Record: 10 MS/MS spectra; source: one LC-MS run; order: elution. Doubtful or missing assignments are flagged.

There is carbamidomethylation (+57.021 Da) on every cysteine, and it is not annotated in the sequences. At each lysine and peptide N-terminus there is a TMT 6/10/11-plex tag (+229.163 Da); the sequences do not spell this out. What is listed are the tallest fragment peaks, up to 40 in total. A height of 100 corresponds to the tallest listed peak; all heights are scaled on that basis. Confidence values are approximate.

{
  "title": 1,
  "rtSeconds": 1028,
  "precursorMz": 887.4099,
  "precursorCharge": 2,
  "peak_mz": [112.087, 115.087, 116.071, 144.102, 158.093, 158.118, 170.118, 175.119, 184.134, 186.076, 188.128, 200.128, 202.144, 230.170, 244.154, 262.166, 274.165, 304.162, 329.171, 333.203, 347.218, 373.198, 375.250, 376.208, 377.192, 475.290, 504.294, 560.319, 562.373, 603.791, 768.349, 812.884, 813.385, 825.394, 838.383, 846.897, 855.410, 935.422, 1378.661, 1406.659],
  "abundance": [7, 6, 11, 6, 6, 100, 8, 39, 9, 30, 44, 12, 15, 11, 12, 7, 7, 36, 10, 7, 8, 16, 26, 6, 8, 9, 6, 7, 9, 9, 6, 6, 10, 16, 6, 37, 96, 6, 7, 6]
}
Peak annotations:
175.119: y1 +R
304.162: y2 +E
158.093: y1-NH3
1406.659: b10-CH4SO
855.410: p-CH4SO++
112.087: imm. R-NH3
230.170: whole tag
Candidate: M[Oxidation]REEYGMQAEER
Conf.: possible
Alternatives: MREEYGM[Oxidation]QAEER (unlikely)
The site of the modification is ambiguous.

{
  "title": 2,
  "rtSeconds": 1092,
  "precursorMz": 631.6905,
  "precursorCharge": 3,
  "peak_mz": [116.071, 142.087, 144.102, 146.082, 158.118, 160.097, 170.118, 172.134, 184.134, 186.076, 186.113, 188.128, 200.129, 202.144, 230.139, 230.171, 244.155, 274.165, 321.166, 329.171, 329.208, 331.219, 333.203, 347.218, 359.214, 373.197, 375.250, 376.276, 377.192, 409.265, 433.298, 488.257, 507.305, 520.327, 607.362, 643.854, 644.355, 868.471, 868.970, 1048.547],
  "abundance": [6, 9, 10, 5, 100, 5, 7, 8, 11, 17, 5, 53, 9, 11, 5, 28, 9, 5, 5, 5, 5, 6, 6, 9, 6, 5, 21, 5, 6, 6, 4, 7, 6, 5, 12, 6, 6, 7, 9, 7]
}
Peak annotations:
376.276: y1 +K
433.298: y2 +G
520.327: y3 +S
607.362: y4 +S
1048.547: y9
359.214: b1 +E
488.257: b2 +E
507.305: b5++ +KPA
643.854: b8++ +ASD
331.219: a1
230.171: whole tag
644.355: b8++ isotope
Candidate: EEKPAASDSSGK
Conf.: probable
Alternatives: none in contention
Calculated monoisotopic mass: 1892.0460 Da
Error: +2.0 ppm
Share of listed intensity explained: 21%
Backbone bonds with an ion: 8 of 11
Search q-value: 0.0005
Species: Mus musculus
Order not fixed by the main ion series: P4-A5, A6-D8

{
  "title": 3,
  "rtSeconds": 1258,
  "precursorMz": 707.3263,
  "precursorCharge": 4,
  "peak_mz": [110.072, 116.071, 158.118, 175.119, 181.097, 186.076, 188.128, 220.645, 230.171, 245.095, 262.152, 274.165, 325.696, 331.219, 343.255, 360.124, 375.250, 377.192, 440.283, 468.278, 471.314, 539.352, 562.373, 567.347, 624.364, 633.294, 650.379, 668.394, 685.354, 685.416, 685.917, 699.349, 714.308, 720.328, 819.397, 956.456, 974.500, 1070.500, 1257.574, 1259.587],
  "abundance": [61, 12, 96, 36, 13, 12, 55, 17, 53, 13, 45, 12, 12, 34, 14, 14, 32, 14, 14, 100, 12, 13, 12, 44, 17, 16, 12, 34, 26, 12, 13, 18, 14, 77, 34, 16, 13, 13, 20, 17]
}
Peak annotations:
175.119: y1 +R
262.152: y2 +S
633.294: y6
720.328: y7 +S
819.397: y8 +V
956.456: y9 +H
1070.500: y10 +N
331.219: b1 +T
468.278: b2 +H
567.347: b3 +V
668.394: b4 +T
650.379: b4-H2O
325.696: b4-H2O++
440.283: a2
539.352: a3
245.095: internal PM[Oxidation]
360.124: internal PM[Oxidation]D
110.072: imm. H
230.171: whole tag
Candidate: THVTPM[Oxidation]DEEENEVNHVSGGQESR
Conf.: confident
Alternatives: none in contention
Calculated monoisotopic mass: 2825.2725 Da
Error: +1.3 ppm
Share of listed intensity explained: 59%
Backbone bonds with an ion: 11 of 22
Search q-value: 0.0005
Species: Mus musculus
Order not fixed by the main ion series: P5-V13, G18-E21

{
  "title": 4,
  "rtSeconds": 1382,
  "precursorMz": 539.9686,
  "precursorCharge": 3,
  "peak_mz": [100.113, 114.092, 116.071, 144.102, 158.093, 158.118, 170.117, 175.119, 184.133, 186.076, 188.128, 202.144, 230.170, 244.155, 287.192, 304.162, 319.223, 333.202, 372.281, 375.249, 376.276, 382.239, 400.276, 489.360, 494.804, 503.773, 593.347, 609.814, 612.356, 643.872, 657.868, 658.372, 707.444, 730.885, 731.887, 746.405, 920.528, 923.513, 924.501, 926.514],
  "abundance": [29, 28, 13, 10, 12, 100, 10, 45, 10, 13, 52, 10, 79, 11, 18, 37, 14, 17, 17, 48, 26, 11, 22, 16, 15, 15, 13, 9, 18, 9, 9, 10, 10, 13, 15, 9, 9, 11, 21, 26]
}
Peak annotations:
175.119: y1 +R
304.162: y2 +E
503.773: y6++
609.814: y8++ +PD
287.192: b1 +G
400.276: b2 +L
612.356: b4 +PD
593.347: b7++ +KSE
657.868: b8++ +E
158.093: y1-NH3
372.281: a2
230.170: whole tag
658.372: b8++ isotope
Candidate: GLPDKSEEER
Conf.: confident
Alternatives: none in contention
Calculated monoisotopic mass: 1616.8775 Da
Error: +4.0 ppm
Share of listed intensity explained: 36%
Backbone bonds with an ion: 6 of 9
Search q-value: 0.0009
Species: Mus musculus
Order not fixed by the main ion series: P3-D4, K5-E7

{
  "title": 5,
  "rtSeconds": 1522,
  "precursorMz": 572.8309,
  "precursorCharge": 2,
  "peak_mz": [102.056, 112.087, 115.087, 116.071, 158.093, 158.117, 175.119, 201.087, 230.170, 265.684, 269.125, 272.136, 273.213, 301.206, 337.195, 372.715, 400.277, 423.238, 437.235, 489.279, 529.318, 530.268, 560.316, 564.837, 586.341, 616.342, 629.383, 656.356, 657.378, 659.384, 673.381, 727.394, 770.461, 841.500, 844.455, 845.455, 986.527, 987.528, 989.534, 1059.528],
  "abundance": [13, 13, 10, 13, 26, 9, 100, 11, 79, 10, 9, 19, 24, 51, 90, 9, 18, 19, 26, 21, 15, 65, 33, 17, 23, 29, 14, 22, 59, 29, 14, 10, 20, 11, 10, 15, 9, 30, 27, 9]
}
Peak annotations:
175.119: y1 +R
616.342: y6
844.455: y8 +VE
301.206: b1 +A
400.277: b2 +V
529.318: b3 +E
586.341: b4 +G
657.378: b5 +A
770.461: b6 +I
841.500: b7 +A
158.093: y1-NH3
273.213: a1
629.383: a5
102.056: imm. E
112.087: imm. R-NH3
230.170: whole tag
Candidate: AVEGAIAER
Conf.: confident
Alternatives: none in contention
Calculated monoisotopic mass: 1143.6451 Da
Error: +1.9 ppm
Share of listed intensity explained: 49%
Backbone bonds with an ion: 8 of 8
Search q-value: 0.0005
Species: Mus musculus
Order not fixed by the main ion series: none

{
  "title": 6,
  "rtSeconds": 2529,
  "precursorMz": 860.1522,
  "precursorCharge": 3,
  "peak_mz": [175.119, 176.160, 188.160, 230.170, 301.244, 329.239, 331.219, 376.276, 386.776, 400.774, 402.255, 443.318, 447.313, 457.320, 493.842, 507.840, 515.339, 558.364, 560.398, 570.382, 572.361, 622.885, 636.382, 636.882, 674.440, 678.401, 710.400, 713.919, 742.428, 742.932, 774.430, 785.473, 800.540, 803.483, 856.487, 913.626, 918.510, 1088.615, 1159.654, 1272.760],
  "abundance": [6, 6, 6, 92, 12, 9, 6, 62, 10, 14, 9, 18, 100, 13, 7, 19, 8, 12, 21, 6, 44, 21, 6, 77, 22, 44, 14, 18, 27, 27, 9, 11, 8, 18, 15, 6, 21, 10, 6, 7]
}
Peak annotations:
376.276: y1 +K
447.313: y2 +A
560.398: y3 +I
674.440: y4 +N
803.483: y5 +E
918.510: y6 +D
1088.615: y8 +GL
1159.654: y9 +A
329.239: b1 +V
800.540: b3 +KN
400.774: b3++
913.626: b4 +L
457.320: b4++
507.840: b5++ +T
572.361: b6++ +E
1272.760: b7 +E
636.882: b7++
710.400: b8++ +M[Oxidation]
774.430: b10++ +AG
785.473: y5-H2O
301.244: a1
230.170: whole tag
Candidate: VKNLTEEM[Oxidation]AGLDENIAK
Conf.: confident
Alternatives: none in contention
Calculated monoisotopic mass: 2577.4292 Da
Error: +2.1 ppm
Share of listed intensity explained: 70%
Backbone bonds with an ion: 15 of 16
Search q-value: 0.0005
Order not fixed by the main ion series: K2-N3

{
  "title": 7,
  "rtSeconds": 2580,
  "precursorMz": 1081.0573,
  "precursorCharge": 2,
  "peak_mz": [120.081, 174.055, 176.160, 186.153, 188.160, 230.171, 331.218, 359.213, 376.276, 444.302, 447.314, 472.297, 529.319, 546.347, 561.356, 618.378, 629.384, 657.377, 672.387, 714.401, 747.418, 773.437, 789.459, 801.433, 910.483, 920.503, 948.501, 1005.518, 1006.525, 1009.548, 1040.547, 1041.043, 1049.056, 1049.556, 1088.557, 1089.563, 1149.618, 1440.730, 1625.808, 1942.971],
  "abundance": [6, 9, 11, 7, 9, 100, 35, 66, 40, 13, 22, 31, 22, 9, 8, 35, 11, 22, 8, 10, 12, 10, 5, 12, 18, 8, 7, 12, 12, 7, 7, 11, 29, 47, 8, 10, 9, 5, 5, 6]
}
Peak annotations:
376.276: y1 +K
447.314: y2 +A
561.356: y3 +N
618.378: y4 +G
747.418: y5 +E
910.483: y6 +Y
1009.548: y7 +V
359.213: b1 +E
472.297: b2 +L
529.319: b3 +G
657.377: b4 +Q
714.401: b5 +G
801.433: b6 +S
948.501: b7 +F
1005.518: b8 +G
1149.618: y9-CH4SO
1440.730: y12-CH4SO
1625.808: y14-CH4SO
1088.557: b9-CH4SO
331.218: a1
444.302: a2
629.384: a4
773.437: a6
920.503: a7
1049.056: p-CH4SO++
120.081: imm. F
230.171: whole tag
1006.525: b8 isotope
1049.556: p-CH4SO++ isotope
1089.563: b9-CH4SO isotope
Candidate: ELGQGSFGM[Oxidation]VYEGNAK
Conf.: confident
Alternatives: none in contention
Calculated monoisotopic mass: 2160.0927 Da
Error: +3.4 ppm
Share of listed intensity explained: 89%
Backbone bonds with an ion: 15 of 15
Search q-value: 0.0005
Species: Mus musculus
Order not fixed by the main ion series: none

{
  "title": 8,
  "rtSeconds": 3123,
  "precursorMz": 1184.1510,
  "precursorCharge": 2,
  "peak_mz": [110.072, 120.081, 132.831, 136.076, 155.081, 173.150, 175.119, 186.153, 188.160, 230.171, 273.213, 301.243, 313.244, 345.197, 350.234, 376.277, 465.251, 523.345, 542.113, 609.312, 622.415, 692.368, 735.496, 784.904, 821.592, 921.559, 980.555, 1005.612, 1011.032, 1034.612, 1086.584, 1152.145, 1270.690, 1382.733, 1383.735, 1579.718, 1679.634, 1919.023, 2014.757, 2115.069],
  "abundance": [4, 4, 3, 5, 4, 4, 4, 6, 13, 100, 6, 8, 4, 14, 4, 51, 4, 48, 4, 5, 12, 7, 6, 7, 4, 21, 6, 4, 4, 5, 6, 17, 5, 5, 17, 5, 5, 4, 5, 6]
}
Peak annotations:
376.277: y1 +K
523.345: y2 +F
622.415: y3 +V
735.496: y4 +L
921.559: y6 +GE
1270.690: y9 +FSD
345.197: b1 +D
1382.733: b8-CH4SO
1152.145: p-CH4SO++
120.081: imm. F
230.171: whole tag
Candidate: DKM[Oxidation]TFFSDGELVFK
Conf.: confident
Alternatives: none in contention
Calculated monoisotopic mass: 2366.2801 Da
Error: +3.1 ppm
Share of listed intensity explained: 63%
Backbone bonds with an ion: 7 of 13
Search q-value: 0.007
Species: Mus musculus
Order not fixed by the main ion series: K2-F5, F6-D8, G9-E10

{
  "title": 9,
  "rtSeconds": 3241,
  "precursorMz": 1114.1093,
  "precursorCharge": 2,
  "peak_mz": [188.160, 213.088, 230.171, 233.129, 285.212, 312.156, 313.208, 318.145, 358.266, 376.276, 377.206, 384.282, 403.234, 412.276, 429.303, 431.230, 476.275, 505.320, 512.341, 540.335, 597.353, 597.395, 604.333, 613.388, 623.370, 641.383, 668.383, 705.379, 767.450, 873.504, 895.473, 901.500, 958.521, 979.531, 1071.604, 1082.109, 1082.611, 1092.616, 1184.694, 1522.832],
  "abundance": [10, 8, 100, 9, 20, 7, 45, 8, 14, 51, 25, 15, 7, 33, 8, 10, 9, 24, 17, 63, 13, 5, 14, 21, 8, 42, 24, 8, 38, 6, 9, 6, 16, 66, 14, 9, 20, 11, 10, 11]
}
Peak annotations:
376.276: y1 +K
505.320: y2 +E
668.383: y3 +Y
767.450: y4 +V
979.531: y6 +PD
1092.616: y7 +I
1522.832: y11
377.206: b1 +M[Oxidation]
476.275: b2 +V
604.333: b3 +Q
705.379: b4 +T
358.266: y1-H2O
412.276: b2-CH4SO
540.335: b3-CH4SO
641.383: b4-CH4SO
901.500: b6-CH4SO
958.521: b7-CH4SO
1071.604: b8-CH4SO
1184.694: b9-CH4SO
1082.109: p-CH4SO++
312.156: internal PDV
318.145: internal PYG
431.230: internal PYGI
230.171: whole tag
1082.611: p-CH4SO++ isotope
Candidate: M[Oxidation]VQTPYGIIPDVYEK
Conf.: confident
Alternatives: none in contention
Calculated monoisotopic mass: 2226.2012 Da
Error: +1.3 ppm
Share of listed intensity explained: 76%
Backbone bonds with an ion: 10 of 14
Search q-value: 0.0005
Species: Mus musculus
Order not fixed by the main ion series: P5-I8, P10-D11

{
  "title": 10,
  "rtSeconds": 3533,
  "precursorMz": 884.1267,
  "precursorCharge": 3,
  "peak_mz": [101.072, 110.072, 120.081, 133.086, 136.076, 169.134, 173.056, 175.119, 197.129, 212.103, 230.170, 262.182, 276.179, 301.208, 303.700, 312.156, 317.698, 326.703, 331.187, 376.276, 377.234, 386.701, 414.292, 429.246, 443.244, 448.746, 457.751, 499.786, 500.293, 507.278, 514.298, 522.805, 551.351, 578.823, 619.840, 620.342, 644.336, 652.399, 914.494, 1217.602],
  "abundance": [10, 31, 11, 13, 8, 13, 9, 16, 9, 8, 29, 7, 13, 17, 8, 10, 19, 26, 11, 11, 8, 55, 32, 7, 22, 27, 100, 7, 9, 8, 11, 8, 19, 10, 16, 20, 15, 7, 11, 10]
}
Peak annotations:
175.119: y1 +R
301.208: b1 +A
414.292: b2 +I
551.351: b3 +H
276.179: b3++
652.399: b4 +T
326.703: b4++
914.494: b6 +FD
457.751: b6++
514.298: b7++ +L
1217.602: y10-CH4SO
317.698: b4-H2O++
448.746: b6-H2O++
619.840: b9-H2O++
169.134: internal PV-CO
197.129: internal PV
312.156: internal PVD
101.072: imm. Q
110.072: imm. H
120.081: imm. F
230.170: whole tag
620.342: b9-H2O++ isotope
Candidate: AIHTFDLQTLPVDFVECLM[Oxidation]R
Conf.: probable
Alternatives: none in contention
Calculated monoisotopic mass: 2649.3498 Da
Error: +3.2 ppm
Share of listed intensity explained: 67%
Backbone bonds with an ion: 7 of 19
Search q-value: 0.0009
Species: Mus musculus
Order not fixed by the main ion series: F5-D6, Q8-M19

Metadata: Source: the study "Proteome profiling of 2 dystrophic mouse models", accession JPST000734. Source organism: Mus musculus. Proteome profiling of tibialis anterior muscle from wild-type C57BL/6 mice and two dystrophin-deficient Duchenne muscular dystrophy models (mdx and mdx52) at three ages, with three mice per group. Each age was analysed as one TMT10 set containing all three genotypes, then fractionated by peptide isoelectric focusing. The sample: strain: C57BL/6 background; material: tibialis anterior muscle; health: mixed: healthy and Duchenne muscular dystrophy models; multiplexed genotypes: wild type, mdx, mdx52 (3 mice each); fraction: IEF fraction 49. The protein sample was treated with trypsin for digestion. The measurements used Q Exactive as the mass spectrometer and HCD for fragmentation.